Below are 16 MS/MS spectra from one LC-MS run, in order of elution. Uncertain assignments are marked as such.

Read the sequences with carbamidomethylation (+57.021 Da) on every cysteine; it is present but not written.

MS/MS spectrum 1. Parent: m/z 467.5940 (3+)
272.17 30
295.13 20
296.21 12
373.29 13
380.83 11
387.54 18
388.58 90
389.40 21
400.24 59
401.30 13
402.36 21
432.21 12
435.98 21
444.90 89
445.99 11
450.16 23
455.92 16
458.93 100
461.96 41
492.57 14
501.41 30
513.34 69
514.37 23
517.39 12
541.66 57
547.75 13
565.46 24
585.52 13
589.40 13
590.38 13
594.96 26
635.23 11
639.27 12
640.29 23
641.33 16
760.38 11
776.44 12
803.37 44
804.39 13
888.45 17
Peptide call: VLREDFQIQPR
Confidence in the match: 99%
Annotated peaks: [(272.17, "y2"), (380.83, "b6 2+"), (400.24, "y3"), (401.30, "y3 M+1"), (444.90, "b7 2+"), (461.96, "parent-H2O 3+"), (501.41, "b8 2+"), (513.34, "y4"), (514.37, "y4 M+1"), (565.46, "b9 2+"), (594.96, "y9 2+"), (760.38, "b6"), (888.45, "b7")]

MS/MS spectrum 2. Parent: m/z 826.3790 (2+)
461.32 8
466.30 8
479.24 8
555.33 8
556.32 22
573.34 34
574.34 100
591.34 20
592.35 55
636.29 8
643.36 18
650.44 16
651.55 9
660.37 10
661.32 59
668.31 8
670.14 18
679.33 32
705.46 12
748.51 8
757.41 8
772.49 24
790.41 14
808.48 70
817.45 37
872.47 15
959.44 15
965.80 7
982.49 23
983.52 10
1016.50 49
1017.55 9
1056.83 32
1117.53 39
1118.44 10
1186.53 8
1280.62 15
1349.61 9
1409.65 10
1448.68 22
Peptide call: LEEYTGSDYQYVGK
Confidence in the match: 99%
Annotated peaks: [(466.30, "y4"), (636.29, "b5"), (705.46, "y12 2+"), (757.41, "y6"), (817.45, "parent-H2O 2+"), (872.47, "y7"), (959.44, "y8"), (1016.50, "y9"), (1017.55, "y9 M+1"), (1117.53, "y10"), (1118.44, "y10 M+1"), (1186.53, "b10"), (1280.62, "y11"), (1349.61, "b11"), (1409.65, "y12"), (1448.68, "b12")]

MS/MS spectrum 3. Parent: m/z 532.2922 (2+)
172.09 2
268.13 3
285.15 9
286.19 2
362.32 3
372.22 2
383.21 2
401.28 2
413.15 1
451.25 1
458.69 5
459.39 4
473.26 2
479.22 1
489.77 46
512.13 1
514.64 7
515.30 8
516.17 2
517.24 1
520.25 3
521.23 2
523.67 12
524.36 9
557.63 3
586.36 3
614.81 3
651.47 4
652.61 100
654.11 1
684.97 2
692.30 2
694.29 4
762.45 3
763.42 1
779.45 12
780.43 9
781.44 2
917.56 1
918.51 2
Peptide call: FHQMFLLK
Confidence in the match: 85%
Runners-up: another sequence or form (confidence 15%)
Annotated peaks: [(268.13, "b2-NH3"), (285.15, "b2"), (458.69, "y7 2+"), (520.25, "y4"), (651.47, "y5"), (762.45, "y6-NH3"), (763.42, "y6-NH3 M+1"), (779.45, "y6")]

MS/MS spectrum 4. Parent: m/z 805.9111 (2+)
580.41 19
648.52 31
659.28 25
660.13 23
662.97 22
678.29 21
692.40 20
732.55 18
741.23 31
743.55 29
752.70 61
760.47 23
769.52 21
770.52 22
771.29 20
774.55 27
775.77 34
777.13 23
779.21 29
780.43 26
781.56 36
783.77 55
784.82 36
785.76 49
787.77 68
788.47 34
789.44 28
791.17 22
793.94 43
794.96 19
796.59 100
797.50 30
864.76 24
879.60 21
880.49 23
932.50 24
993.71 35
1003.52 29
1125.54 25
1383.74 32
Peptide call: unknown

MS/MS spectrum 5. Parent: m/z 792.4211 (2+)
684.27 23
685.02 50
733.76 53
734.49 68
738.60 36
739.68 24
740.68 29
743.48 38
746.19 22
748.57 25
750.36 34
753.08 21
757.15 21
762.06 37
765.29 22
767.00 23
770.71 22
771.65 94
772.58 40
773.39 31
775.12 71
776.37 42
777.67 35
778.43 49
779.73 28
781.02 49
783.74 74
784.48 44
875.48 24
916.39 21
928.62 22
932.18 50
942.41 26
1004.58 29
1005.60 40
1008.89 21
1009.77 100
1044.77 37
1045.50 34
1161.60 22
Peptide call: NPLVWVHASPEHVV
Confidence in the match: 55%
Runners-up: another sequence or form (confidence 45%)
Annotated peaks: [(738.60, "y7"), (783.74, "parent-H2O 2+"), (875.48, "y8"), (1004.58, "b9")]

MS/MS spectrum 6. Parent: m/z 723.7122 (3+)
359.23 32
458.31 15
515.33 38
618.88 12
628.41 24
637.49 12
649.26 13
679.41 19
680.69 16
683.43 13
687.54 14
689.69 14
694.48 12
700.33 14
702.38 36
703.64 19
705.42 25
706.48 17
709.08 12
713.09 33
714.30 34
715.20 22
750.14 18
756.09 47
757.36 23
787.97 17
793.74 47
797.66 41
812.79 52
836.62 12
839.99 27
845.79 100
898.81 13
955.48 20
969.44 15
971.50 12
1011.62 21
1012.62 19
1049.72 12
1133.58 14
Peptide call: KPQEM(ox)IDIWSQLQSAHLK via the M+1 peak
Confidence in the match: 45%
Runners-up: another sequence or form (confidence 55%)
Annotated peaks: [(683.43, "y6"), (713.09, "y12 2+"), (971.50, "b8"), (1011.62, "y9 or b17 2+")]

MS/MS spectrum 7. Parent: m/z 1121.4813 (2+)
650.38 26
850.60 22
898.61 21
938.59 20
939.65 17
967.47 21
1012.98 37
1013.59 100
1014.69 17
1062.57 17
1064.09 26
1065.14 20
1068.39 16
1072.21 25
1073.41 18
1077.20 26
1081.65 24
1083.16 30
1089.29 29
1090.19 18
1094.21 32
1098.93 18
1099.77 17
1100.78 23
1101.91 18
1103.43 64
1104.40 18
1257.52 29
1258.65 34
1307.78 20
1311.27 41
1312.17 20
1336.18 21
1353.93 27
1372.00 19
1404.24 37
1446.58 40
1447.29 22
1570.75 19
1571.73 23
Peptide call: DTPENNPDTPFDFTPENYK via the M+1 peak
Confidence in the match: 20%
Runners-up: DTPEN(deam)NPDTPFDFTPENYK (confidence 5%); DTPENN(deam)PDTPFDFTPENYK (confidence 5%); another sequence or form (confidence 70%)
Annotated peaks (top candidate): [(650.38, "y5"), (898.61, "y7"), (967.47, "b9-NH3"), (1012.98, "y17 2+"), (1013.59, "y8"), (1014.69, "y8 M+1"), (1081.65, "b10"), (1257.52, "y10"), (1570.75, "y13"), (1571.73, "y13 M+1")]

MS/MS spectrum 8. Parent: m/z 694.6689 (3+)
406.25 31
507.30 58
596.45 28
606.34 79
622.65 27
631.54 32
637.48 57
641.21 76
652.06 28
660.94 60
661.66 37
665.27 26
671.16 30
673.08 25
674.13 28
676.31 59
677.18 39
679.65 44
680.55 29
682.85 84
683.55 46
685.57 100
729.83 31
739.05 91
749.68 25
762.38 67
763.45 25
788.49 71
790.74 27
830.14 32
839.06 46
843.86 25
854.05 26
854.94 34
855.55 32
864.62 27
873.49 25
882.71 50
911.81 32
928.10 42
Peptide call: no peptide assigned

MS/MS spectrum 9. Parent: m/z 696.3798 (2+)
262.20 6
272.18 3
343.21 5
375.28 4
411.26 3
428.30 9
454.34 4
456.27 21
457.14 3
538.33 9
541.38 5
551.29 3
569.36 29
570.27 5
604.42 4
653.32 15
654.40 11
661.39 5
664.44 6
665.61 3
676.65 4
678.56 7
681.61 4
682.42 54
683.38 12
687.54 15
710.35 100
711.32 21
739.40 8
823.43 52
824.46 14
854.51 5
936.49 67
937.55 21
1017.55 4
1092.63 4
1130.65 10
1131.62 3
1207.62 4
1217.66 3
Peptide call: ALDGVILGDYLSR
Confidence in the match: 99%
Annotated peaks: [(262.20, "y2"), (272.18, "a3"), (375.28, "y3"), (428.30, "a5"), (456.27, "b5"), (457.14, "b5 M+1"), (538.33, "y4"), (541.38, "a6"), (551.29, "b6-H2O"), (569.36, "b6"), (570.27, "b6 M+1"), (604.42, "y11 2+"), (653.32, "y5"), (664.44, "b7-H2O"), (665.61, "b7-H2O M+1"), (682.42, "b7"), (683.38, "b7 M+1"), (687.54, "parent-H2O 2+"), (710.35, "y6"), (711.32, "y6 M+1"), (739.40, "b8"), (823.43, "y7"), (824.46, "y7 M+1"), (854.51, "b9"), (936.49, "y8"), (937.55, "y8 M+1"), (1092.63, "y10"), (1130.65, "b11"), (1131.62, "b11 M+1"), (1207.62, "y11"), (1217.66, "b12")]

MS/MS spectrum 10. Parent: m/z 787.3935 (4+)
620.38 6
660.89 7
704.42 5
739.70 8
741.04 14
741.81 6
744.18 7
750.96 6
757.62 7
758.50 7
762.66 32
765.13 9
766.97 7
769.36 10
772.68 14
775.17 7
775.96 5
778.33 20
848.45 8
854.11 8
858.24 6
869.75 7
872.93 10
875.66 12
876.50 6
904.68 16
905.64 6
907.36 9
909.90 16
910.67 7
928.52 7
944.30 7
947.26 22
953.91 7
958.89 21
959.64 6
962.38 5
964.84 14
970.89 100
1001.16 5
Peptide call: VHAVDRDTGSGGSVTYFLQNLHSPFAVDR via the M+1 peak
Confidence in the match: 90%
Annotated peaks: [(704.42, "y6"), (772.68, "y13 2+"), (854.11, "y14 2+"), (875.66, "b17 2+ or y24 3+"), (904.68, "y15 2+"), (928.52, "y8"), (970.89, "y27 3+")]

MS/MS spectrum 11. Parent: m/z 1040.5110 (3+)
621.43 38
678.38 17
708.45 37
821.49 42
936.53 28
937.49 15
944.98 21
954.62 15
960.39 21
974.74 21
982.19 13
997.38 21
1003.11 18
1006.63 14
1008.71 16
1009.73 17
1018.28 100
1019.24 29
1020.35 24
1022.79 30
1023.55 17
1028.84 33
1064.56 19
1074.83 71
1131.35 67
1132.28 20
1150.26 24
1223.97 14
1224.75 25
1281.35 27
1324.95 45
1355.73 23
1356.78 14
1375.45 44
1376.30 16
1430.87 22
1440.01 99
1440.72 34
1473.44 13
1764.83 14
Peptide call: LQETSNWLLSQQQADGSFQDLSPVIHR + a sodium ion in place of a proton (+21.982 Da) (site open)
Confidence in the match: 90%
Annotated peaks: [(621.43, "y5"), (678.38, "y12 2+"), (708.45, "y6"), (821.49, "y7"), (936.53, "y8"), (937.49, "y8 M+1"), (960.39, "y25 3+"), (974.74, "y17 2+"), (1003.11, "y26 3+"), (1018.28, "y18 2+"), (1028.84, "b18 2+"), (1064.56, "y9"), (1074.83, "y19 2+"), (1131.35, "y20 2+"), (1150.26, "b20 2+"), (1223.97, "y21 2+"), (1281.35, "y22 2+"), (1324.95, "y23 2+"), (1355.73, "y12"), (1356.78, "y12 M+1"), (1375.45, "y24 2+"), (1430.87, "y25-H2O 2+"), (1440.01, "y25 2+"), (1473.44, "b26 2+"), (1764.83, "b15")]

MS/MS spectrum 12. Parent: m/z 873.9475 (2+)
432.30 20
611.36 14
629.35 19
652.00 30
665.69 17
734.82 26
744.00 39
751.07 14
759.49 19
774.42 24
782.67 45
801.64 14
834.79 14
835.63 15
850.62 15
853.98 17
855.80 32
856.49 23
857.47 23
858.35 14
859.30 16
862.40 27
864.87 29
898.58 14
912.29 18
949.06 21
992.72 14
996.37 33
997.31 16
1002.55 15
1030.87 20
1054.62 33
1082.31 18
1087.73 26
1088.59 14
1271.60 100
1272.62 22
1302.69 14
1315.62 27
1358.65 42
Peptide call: IFQSPGDEVWGVVWK
Confidence in the match: 85%
Runners-up: another sequence or form (confidence 15%)
Annotated peaks: [(432.30, "y3"), (744.00, "y13 2+"), (774.42, "y6"), (864.87, "parent-H2O 2+"), (1002.55, "y8"), (1271.60, "y11"), (1272.62, "y11 M+1"), (1315.62, "b12"), (1358.65, "y12")]

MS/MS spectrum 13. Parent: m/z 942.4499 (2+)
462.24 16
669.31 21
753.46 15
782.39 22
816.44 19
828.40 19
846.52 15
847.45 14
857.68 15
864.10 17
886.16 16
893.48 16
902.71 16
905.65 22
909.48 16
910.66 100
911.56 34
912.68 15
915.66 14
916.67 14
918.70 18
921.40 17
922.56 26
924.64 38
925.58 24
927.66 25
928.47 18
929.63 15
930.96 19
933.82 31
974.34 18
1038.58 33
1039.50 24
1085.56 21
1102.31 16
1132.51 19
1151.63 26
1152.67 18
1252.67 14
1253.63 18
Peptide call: LGACN(deam)DTLQQLM(ox)EVFK
Confidence in the match: 85%
Runners-up: another sequence or form (confidence 15%)
Annotated peaks: [(669.31, "y5"), (782.39, "y6"), (828.40, "b8-H2O"), (846.52, "b8"), (857.68, "y14 2+"), (886.16, "y15 2+"), (893.48, "y7-NH3"), (910.66, "y7"), (911.56, "y7 M+1"), (933.82, "parent-H2O 2+"), (974.34, "b9"), (1038.58, "y8"), (1039.50, "y8 M+1"), (1151.63, "y9"), (1152.67, "y9 M+1"), (1252.67, "y10")]

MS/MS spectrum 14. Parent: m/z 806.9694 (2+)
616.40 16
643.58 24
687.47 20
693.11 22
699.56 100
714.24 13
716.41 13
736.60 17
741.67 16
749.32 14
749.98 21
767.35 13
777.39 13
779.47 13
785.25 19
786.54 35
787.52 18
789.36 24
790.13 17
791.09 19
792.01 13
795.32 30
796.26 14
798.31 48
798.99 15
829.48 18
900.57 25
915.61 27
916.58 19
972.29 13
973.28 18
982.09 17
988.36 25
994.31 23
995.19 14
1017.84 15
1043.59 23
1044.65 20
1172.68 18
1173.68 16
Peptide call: DLVLEKEVAGLWIK
Confidence in the match: 99%
Annotated peaks: [(616.40, "y5"), (643.58, "y11 2+"), (687.47, "y6"), (693.11, "y12 2+"), (786.54, "y7"), (787.52, "y7 M+1"), (798.31, "parent-H2O 2+"), (915.61, "y8"), (916.58, "y8 M+1"), (1043.59, "y9"), (1044.65, "y9 M+1"), (1172.68, "y10"), (1173.68, "y10 M+1")]

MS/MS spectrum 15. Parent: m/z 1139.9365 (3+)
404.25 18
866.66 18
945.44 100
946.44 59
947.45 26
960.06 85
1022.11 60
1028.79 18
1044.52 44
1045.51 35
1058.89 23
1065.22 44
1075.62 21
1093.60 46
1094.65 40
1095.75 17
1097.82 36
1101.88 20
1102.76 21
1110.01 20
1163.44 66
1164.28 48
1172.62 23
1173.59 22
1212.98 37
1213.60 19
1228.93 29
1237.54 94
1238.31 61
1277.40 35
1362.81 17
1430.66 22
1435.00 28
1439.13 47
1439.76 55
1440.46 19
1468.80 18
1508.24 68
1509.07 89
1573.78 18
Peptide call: IIEGEPNLKVPGN(deam)VTAVLGETLKVPCHFPCK
Confidence in the match: 70%
Runners-up: another sequence or form (confidence 30%)
Annotated peaks: [(404.25, "y3"), (866.66, "b8"), (945.44, "y7"), (946.44, "y7 M+1"), (1028.79, "y18 2+"), (1044.52, "y8"), (1045.51, "y8 M+1"), (1075.62, "b10-H2O"), (1093.60, "b10"), (1094.65, "b10 M+1"), (1163.44, "y21 2+"), (1172.62, "y9"), (1212.98, "y22 2+"), (1237.54, "b24 2+"), (1362.81, "b13"), (1439.13, "y26 2+"), (1508.24, "b28 2+")]

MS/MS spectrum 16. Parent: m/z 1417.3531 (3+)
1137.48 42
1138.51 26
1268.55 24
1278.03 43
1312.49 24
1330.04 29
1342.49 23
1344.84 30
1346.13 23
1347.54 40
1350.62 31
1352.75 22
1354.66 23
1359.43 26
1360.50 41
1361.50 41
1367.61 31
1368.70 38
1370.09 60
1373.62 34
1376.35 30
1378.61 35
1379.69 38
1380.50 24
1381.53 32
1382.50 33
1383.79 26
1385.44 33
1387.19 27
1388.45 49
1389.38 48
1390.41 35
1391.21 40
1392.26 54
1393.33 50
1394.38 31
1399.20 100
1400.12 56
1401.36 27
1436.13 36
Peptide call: no confident match

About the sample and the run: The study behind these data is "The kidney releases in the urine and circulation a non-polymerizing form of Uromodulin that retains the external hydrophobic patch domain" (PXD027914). Sample species: Homo sapiens. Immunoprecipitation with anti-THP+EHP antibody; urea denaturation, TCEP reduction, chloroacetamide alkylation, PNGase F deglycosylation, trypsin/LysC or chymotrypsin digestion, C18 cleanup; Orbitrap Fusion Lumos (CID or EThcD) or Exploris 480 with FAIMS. Proteins were proteolysed with trypsin. Spectra were acquired by CID fragmentation. Low-resolution MS/MS; allow 0.5 m/z on fragment masses.